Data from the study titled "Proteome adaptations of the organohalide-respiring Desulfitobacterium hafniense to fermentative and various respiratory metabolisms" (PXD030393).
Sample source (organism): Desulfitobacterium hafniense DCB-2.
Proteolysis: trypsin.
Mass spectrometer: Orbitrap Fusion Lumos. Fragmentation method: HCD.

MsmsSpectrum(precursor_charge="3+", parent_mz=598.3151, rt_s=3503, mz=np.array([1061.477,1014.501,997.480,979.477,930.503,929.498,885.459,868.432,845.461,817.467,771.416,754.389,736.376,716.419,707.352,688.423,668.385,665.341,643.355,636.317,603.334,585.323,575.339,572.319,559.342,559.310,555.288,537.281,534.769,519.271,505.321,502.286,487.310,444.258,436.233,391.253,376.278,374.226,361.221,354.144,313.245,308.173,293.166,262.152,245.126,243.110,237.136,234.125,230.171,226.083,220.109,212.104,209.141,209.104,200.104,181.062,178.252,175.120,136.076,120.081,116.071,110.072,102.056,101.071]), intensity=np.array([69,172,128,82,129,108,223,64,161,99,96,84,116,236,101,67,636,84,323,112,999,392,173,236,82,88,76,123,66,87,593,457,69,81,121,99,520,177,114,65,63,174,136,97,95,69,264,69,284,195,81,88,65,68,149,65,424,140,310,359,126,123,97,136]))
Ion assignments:
Imm-Q: 101.071
Imm-E: 102.056
Imm-H: 110.072
Imm-F: 120.081
Imm-Y: 136.076
a(2): 209.141
cleaved tag: 230.171
b(2): 237.136
b(3): 308.173
y(1): 376.278
b(4): 436.233
y(2)-H2O: 487.310
y(2): 505.321
b(5)-H2O: 519.271
b(5): 537.281
b(6): 665.341
y(3): 668.385
b(7): 736.376
y(5): 929.498
Likeliest peptide: VHAQTQAQNFYEK(tmt) - firm, 99%
Chemical formula: C77[13C]4H122N21[15N]O24; Explained intensity: 38%; Bonds covered: 10 of 12; Precursor neutral mass: 1791.923 Da; Residues whose order the peaks leave open: V1-H2, N9-F10